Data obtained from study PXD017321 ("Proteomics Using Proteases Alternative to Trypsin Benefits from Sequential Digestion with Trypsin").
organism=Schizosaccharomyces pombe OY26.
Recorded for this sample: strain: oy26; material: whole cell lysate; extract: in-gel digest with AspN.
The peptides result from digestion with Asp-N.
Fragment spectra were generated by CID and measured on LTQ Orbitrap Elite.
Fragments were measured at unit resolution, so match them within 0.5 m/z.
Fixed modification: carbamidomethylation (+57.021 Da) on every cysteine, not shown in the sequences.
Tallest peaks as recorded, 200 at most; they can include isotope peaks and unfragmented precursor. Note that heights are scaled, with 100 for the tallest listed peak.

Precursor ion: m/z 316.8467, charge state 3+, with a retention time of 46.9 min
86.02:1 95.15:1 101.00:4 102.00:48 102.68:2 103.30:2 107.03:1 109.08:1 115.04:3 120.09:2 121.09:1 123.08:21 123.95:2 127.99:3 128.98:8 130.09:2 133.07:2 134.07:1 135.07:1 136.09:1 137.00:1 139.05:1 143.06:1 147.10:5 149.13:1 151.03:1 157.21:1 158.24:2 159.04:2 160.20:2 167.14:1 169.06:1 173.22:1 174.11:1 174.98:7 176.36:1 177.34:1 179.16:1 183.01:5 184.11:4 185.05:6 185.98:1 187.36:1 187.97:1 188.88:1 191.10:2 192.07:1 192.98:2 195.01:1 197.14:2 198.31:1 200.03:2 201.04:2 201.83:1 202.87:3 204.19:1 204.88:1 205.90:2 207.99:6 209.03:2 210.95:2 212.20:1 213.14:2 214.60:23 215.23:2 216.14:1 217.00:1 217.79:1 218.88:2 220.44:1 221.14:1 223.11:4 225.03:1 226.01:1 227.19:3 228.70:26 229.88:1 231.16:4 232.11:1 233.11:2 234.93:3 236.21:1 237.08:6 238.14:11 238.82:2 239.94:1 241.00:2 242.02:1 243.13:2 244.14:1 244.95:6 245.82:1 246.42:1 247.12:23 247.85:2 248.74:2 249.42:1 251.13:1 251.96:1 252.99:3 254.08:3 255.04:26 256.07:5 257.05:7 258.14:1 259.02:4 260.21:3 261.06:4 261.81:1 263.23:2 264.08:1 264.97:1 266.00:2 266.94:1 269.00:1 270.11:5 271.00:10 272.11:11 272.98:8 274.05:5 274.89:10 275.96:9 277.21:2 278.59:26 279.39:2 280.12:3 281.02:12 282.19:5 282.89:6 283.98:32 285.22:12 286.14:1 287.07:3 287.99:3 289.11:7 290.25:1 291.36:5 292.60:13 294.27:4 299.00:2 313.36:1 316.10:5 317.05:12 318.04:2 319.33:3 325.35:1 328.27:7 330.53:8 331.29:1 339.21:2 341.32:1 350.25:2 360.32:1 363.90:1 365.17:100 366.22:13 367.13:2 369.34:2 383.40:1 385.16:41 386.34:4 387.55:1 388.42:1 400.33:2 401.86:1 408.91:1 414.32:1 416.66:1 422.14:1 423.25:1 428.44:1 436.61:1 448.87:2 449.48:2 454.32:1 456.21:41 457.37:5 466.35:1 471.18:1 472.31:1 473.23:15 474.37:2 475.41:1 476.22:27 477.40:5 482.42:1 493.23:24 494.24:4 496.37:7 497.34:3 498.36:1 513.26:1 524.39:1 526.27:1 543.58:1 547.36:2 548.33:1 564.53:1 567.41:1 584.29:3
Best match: DRLAQAFK
ID confidence: very high, 99%
Modifications: none; Elemental formula: C42H69N13O12; Theoretical neutral mass: 947.5189 Da; Bond coverage: 6 of 7; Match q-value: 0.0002; Protein: Hexokinase-1 (hxk1, Q09756); Observed mass: 947.518 Da; Residues whose order the peaks leave open: A6-F7
Interpreted peaks: 147.10 = y1, 365.17 = y3, 493.23 = y4, 247.12 = y4++, 278.59 = y7+++, 272.11 = b2, 385.16 = b3, 456.21 = b4, 228.70 = b4++, 584.29 = b5, 292.60 = b5++, 476.22 = y4-NH3, 255.04 = b2-NH3, 366.22 = y3 iso1, 386.34 = b3 iso1, 457.37 = b4 iso1, 477.40 = y4-NH3 iso1, 494.24 = y4 iso1